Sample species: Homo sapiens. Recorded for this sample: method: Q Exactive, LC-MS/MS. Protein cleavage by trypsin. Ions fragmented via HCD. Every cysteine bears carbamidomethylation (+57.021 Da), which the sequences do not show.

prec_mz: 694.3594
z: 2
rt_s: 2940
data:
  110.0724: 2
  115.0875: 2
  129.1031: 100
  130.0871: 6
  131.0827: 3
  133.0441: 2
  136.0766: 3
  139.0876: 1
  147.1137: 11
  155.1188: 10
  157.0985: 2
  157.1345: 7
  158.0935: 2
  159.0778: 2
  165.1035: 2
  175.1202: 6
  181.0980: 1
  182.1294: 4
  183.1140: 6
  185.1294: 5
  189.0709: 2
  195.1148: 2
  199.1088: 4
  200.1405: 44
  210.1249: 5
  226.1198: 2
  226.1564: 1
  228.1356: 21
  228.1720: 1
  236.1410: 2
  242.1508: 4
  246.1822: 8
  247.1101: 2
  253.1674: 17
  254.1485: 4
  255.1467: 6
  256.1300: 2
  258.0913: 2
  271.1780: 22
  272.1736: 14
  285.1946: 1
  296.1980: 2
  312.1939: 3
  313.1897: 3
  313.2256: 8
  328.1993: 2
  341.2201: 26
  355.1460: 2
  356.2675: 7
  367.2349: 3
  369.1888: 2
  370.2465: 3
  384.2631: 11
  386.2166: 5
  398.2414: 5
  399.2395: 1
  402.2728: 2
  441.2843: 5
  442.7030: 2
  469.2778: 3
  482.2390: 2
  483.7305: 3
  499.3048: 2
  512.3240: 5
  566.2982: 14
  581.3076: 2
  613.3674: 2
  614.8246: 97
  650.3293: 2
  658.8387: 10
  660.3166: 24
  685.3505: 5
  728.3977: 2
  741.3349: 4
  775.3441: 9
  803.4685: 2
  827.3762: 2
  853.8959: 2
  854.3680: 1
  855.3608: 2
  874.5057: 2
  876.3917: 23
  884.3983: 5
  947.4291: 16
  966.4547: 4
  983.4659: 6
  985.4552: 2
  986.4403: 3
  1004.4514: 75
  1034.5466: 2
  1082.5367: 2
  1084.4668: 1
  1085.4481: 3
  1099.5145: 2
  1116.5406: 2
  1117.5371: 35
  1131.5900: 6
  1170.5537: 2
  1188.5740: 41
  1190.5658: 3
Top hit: AKALGATDCLN[+0.9840]PR
Confidence: 99%
Modified residues: deamidation on N11
Precursor error: +8.4 ppm
Explained intensity: 51%
Source protein: All-trans-retinol dehydrogenase [NAD(+)] ADH4 (ADH4, P08319)
Position in protein: 238-250
Neutral mass: 1386.704 Da
Order taken from the database: C9-N11
Peak assignments: 133.0441 [imm(C(cam))], 157.1345 [internal AL-CO], 158.0935 [y1-NH3], 175.1202 [y1], 182.1294 [b2-H2O], 183.1140 [b2-NH3], 185.1294 [internal AL], 200.1405 [b2], 242.1508 [internal ALG], 253.1674 [b3-H2O], 254.1485 [b3-NH3], 255.1467 [y2-NH3], 271.1780 [b3], 272.1736 [y2], 313.1897 [internal ALGA], 313.2256 [internal KAL], 356.2675 [a4], 367.2349 [b4-NH3], 369.1888 [y3-H2O], 370.2465 [internal KALG], 384.2631 [b4], 441.2843 [b5], 512.3240 [b6], 613.3674 [b7], 650.3293 [y12-NH3^2+], 658.8387 [y12^2+], 660.3166 [y5], 685.3505 [p-H2O^2+], 728.3977 [b8], 775.3441 [y6], 876.3917 [y7], 947.4291 [y8], 986.4403 [y9-H2O], 1004.4514 [y9], 1099.5145 [b11-NH3], 1116.5406 [b11], 1117.5371 [y10], 1170.5537 [y11-H2O], 1188.5740 [y11]